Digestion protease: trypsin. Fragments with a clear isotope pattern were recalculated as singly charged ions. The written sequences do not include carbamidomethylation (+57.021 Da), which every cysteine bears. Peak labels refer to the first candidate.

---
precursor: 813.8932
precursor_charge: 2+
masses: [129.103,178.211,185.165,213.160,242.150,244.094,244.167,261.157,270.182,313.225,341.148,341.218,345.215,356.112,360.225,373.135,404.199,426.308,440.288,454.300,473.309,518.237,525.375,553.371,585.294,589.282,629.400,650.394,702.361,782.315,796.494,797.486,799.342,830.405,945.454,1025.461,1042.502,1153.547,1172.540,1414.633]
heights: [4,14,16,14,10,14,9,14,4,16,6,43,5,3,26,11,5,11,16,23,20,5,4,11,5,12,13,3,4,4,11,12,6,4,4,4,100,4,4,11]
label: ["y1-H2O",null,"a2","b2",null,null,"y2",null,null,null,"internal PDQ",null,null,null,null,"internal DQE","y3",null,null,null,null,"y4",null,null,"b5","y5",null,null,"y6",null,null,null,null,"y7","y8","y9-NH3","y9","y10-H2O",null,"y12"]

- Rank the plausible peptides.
  1. LVDQEPDQIANCPK, near certain, 99%

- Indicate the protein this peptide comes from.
  Uncharacterized protein LOC113492339 isoform X1 (LOC113492339, A0A7E5VBF2, Trichoplusia ni), residues 1029 to 1042.

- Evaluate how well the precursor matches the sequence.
  The calculated m/z comes out at 813.8932, for an error of 0.0 ppm.

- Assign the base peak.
  The peak at m/z 1042.502 comes from y9, that is, the last 9 residues (PDQIANCPK), charge 1+.